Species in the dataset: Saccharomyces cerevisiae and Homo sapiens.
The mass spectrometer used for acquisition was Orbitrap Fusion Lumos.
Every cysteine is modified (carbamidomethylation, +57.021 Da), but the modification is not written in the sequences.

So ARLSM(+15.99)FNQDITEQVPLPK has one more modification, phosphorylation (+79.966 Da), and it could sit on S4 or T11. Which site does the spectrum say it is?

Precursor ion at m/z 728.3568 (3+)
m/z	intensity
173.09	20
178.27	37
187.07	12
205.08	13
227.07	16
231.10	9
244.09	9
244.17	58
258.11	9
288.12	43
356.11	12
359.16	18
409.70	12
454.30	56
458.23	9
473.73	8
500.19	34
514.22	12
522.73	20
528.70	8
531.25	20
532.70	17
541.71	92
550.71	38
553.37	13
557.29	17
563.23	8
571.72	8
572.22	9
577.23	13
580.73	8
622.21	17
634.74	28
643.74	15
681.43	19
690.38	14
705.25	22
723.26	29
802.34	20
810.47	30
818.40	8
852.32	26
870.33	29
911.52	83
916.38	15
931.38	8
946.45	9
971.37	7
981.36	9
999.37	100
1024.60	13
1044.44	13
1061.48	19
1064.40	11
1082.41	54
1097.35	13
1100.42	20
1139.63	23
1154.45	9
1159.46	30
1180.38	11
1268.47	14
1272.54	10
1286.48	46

y8 at 911.52, y10 at 1139.63 and b9 at 1159.46: consistent with S4, not with T11. So it is S4: ARLS(+79.97)M(+15.99)FNQDITEQVPLPK.

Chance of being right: 0.99
Labelled peaks: 244.17 y2 | 454.30 y4 | 553.37 y5 | 681.43 y6 | 810.47 y7 | 911.52 y8 | 1024.60 y9 | 1139.63 y10 | 802.34 b6 | 916.38 b7 | 1044.44 b8 | 1159.46 b9 | 1272.54 b10 | 557.29 b5-H3PO4 | 818.40 b7-H3PO4 | 409.70 b7-H3PO4++ | 946.45 b8-H3PO4 | 473.73 b8-H3PO4++ | 1061.48 b9-H3PO4 | 531.25 b9-H3PO4++ | 571.72 b9-NH3++ | 359.16 internal-TEQ | 458.23 internal-QDIT | 572.22 b9-NH3++ iso1